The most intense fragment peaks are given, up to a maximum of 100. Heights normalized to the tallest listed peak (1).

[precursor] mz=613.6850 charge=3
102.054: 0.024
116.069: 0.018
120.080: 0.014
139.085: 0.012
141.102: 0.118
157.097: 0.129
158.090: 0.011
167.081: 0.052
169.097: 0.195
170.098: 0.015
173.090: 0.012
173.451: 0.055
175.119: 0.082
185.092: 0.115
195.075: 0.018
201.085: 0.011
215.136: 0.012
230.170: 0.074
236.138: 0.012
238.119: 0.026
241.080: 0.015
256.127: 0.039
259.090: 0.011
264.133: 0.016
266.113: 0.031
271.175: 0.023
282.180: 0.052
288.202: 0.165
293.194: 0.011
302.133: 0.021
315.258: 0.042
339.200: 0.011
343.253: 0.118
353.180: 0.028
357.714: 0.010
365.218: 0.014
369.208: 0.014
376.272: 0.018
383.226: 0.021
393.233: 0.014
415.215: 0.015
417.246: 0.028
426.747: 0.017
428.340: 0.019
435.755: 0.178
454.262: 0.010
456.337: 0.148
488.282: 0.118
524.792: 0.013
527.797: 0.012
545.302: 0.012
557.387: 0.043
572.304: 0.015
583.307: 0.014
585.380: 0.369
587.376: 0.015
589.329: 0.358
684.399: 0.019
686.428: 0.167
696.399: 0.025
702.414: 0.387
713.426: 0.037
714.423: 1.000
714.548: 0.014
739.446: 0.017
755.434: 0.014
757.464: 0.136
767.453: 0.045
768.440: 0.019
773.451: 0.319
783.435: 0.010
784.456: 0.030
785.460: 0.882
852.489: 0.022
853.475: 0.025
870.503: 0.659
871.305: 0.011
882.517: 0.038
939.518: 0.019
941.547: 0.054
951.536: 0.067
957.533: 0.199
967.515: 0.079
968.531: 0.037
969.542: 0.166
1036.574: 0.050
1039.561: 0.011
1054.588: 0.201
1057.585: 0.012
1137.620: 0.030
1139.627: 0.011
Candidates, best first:
1. (+229.16)-LLEEAPSPALTAELR (high, 99%)
Molecular formula: C79[13C]4H140N19[15N]O26 | Calculated mass: 1838.0352 Da | Mass error: -1.1 ppm | Share of listed intensity explained: 92% | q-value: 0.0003 | Stretches of unproven order: none
Explained peaks:
* 714.423 = b4+
* 785.460 = b5+
* 870.503 = y8+
* 702.414 = y6+
* 585.380 = b3+
* 589.329 = y5+
* 773.451 = y7+
* 1054.588 = y10+
* 957.533 = y9+
* 169.097 = int. AP
* 435.755 = y8++
* 686.428 = a4+
* 969.542 = b7+
* 288.202 = y2+
* 456.337 = b2+
* 757.464 = a5+
* 157.097 = int. PS-CO
* 488.282 = y4+
* 343.253 = b1+
* 141.102 = int. AP-CO
* 185.092 = int. PS
* 175.119 = y1+
* 230.170 = intact tag
* 951.536 = b7-H2O+
* 941.547 = a7+
* 167.081 = int. PS-H2O
* 282.180 = int. PAL
* 1036.574 = y10-H2O+
* 767.453 = b5-H2O+
* 557.387 = a3+
* 315.258 = a1+
* 256.127 = int. APS
* 882.517 = b6+
* 353.180 = int. APSP
* 417.246 = y3+
* 238.119 = int. APS-H2O
* 853.475 = y8-NH3+
* 102.054 = immonium E
* 271.175 = y2-NH3+
* 852.489 = y8-H2O+
* 383.226 = int. PALT
* 302.133 = int. TAE
* 428.340 = a2+
* 939.518 = y9-H2O+
* 684.399 = y6-H2O+
* 426.747 = y8-H2O++
* 170.098 = int. AP isotope
* 415.215 = int. LTAE
* 241.080 = int. EE-H2O
* 572.304 = y5-NH3+
* 755.434 = y7-H2O+
* 583.307 = int. PALTAE
* 173.090 = int. TA
* 527.797 = y10++
* 201.085 = int. EA
* 158.090 = y1-NH3+
* 259.090 = int. EE
* 454.262 = int. PALTA

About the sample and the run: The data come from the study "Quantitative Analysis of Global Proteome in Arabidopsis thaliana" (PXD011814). Source organism: Arabidopsis thaliana. Liquid nitrogen grinding, urea lysis, TCA precipitation, trypsin digestion, TMT 6-plex labelling, high pH RP-HPLC into 18 fractions, nanoLC-MS/MS on Q Exactive with EASY-nLC 1000. Conditions of this sample: material: seedling. Proteins were subjected to digestion with trypsin. Peptides were fragmented with HCD and the spectra were recorded on Q Exactive.